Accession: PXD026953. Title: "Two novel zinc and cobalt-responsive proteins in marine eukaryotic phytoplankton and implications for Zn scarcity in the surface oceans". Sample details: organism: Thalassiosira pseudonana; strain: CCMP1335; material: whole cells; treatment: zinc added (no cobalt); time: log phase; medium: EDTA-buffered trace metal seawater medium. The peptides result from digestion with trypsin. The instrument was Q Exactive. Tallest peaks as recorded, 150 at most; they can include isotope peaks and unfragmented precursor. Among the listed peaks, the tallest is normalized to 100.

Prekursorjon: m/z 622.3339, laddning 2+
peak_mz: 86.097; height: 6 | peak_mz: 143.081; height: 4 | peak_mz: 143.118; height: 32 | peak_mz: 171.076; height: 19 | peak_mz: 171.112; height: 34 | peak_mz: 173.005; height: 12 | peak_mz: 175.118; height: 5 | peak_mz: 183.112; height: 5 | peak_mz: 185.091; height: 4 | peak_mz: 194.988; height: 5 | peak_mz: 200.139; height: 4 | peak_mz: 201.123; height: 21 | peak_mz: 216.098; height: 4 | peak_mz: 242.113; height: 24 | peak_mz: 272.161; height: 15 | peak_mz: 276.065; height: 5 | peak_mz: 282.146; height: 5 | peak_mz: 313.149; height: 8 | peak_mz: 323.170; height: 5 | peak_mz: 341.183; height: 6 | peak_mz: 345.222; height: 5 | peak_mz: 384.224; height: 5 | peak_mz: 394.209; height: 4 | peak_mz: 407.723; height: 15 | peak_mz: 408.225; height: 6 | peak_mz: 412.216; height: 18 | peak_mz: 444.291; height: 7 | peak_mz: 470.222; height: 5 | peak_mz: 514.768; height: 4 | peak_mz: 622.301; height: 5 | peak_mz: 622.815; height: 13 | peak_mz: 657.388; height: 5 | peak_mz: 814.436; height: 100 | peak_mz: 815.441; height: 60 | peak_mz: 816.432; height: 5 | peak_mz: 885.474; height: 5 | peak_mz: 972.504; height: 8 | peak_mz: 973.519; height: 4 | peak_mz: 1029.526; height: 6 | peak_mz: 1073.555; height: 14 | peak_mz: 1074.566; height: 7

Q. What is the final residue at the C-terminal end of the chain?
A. Arginine, R.

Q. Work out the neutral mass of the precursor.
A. From (m/z − 1.00728) × 2 we get 1242.653 Da.

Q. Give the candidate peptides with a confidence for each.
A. AVTSAPSADVVAR (confidence 0.99)

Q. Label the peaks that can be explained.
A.
143.118 → a2
171.112 → b2
175.118 → y1
183.112 → int VT-H2O
185.091 → int PS
201.123 → int VT
272.161 → b3
341.183 → b4-H2O
345.222 → y3
407.723 → y8++
408.225 → y8++ isotope
412.216 → b5-H2O
444.291 → y4
470.222 → int PSADV
814.436 → y8
815.441 → y8 isotope
885.474 → y9
972.504 → y10
1073.555 → y11
1074.566 → y11 isotope

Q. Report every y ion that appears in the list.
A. y1, y3, y4, y8, y9, y10 and y11.

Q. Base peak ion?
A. At m/z 814.436 the ion is y8, which denotes the last 8 residues (PSADVVAR), charge 1+.